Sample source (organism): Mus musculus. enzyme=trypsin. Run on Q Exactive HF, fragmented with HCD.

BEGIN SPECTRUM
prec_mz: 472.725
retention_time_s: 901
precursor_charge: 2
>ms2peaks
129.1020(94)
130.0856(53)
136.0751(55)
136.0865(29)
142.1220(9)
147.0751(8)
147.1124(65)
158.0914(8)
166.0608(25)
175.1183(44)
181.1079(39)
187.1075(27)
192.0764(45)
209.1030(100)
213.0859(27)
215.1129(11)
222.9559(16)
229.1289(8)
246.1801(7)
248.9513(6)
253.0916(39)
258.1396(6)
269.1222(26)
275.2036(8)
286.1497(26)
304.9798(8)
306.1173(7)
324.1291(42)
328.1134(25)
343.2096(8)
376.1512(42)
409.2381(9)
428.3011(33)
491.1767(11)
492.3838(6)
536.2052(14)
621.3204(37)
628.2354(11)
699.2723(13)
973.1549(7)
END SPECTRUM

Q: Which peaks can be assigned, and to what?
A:
  209.1030 b2
  129.1020 y1-18
  147.1124 y1
  136.0751 Imm-Y
  130.0856 y1-17
  324.1291 b3
  376.1512 internal-PDY
  181.1079 a2
  253.0916 internal-HD
  621.3204 y5
  213.0859 internal-DP
  328.1134 internal-DPD
  536.2052 b5
  699.2723 b6
  491.1767 internal-DPDY
  409.2381 y3
  306.1173 b3-18
  246.1801 y2

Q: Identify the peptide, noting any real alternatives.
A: AHDPDYVK
Probability correct: 98%

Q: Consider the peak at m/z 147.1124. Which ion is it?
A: The ion y1 accounts for m/z 147.1124: the last residue (K), charge 1+.

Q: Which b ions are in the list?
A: b2, b3, b5 and b6.